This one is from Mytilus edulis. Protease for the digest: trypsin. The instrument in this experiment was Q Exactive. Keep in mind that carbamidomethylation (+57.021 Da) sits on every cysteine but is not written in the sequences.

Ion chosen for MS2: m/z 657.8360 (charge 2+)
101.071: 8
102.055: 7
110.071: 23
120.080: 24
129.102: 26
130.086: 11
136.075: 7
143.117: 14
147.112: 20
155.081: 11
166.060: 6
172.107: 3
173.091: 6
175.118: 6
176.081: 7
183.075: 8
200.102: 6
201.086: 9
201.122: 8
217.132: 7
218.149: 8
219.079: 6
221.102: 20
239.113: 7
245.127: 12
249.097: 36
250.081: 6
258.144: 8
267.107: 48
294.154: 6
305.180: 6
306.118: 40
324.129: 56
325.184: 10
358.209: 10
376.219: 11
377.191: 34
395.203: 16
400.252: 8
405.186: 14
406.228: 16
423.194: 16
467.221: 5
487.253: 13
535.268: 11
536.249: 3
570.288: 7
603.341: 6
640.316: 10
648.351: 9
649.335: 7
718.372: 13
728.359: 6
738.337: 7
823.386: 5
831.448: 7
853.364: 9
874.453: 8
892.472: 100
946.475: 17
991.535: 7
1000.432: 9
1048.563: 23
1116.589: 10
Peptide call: EHGVPFLETSAK, probability 99%
PTMs: none
Molecular formula: C59H91N15O19
Calculated mass: 1313.6616 Da
Precursor error: -3.1 ppm
From protein: RAB10 (MEDL_33036, A0A8S3SSB2)
Location: 143-154
Measured neutral mass: 1313.657 Da
Order not shown by the fragments: E1-H2, P5-F6
Peak identities:
y1	147.112
y2	218.149
y3	305.180
y4	406.228
y5	535.268
y6	648.351
y8	892.472
y9	991.535
y10	1048.563
b2	267.107
b3	324.129
b4	423.194
y1-H2O	129.102
y1-NH3	130.086
y2-NH3	201.122
y8-H2O	874.453
b2-H2O	249.097
b3-H2O	306.118
b4-H2O	405.186
a1	102.055
a2	239.113
a4	395.203
int. PF-CO	217.132
int. PF	245.127
int. HGV	294.154
int. PFL	358.209
int. PFLE	487.253
imm. H	110.071
imm. F	120.080